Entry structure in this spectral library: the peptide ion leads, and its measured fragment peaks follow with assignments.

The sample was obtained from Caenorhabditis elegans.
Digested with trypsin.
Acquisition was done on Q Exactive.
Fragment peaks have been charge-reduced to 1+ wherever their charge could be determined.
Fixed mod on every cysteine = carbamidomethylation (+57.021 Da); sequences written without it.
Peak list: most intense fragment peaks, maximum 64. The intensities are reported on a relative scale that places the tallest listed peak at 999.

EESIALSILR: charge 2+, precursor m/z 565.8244
[155.1171] 46
[159.0906] 68
[163.0060] 32
[173.1278] 232 <internal-SI-CO>
[175.1182] 104 <y1>
[177.1120] 540
[195.0756] 37
[196.1586] 37
[196.3632] 35
[201.1230] 68 <internal-SI>
[213.0860] 113
[221.1382] 37
[231.0968] 112 <a2>
[241.0819] 60 <b2-H2O>
[254.1505] 31
[271.1771] 64 <y2-NH3>
[280.1645] 36
[324.7854] 30
[328.1132] 176 <b3-H2O>
[395.1909] 78
[413.2059] 37
[441.1977] 71 <b4-H2O>
[441.6328] 37
[488.3188] 286 <y4>
[512.2298] 42 <b5-H2O>
[548.3362] 190
[601.3985] 365 <y5>
[636.0094] 36
[672.4380] 999 <y6>
[785.5212] 49 <y7>
[831.7237] 38
[872.5561] 411 <y8>
[995.3247] 37
Confidence: high, 99%